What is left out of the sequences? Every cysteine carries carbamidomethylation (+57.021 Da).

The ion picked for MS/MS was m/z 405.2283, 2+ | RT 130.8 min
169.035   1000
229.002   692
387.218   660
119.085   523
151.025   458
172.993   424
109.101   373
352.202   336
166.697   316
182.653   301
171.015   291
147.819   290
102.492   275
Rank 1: STVVFTR
Est. probability: 60%
Competing matches: other - 40%
Observed mass: 808.442 Da
Peak assignments:
- b4, 387.218

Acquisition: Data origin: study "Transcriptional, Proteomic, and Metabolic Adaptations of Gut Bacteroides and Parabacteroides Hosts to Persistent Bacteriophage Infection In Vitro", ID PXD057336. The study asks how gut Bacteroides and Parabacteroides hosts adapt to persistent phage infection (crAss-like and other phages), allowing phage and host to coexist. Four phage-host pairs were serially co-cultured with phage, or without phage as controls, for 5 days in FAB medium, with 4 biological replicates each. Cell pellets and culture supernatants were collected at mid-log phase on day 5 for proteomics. enzyme=trypsin. How were the spectra acquired? On Orbitrap Exploris 480, using HCD.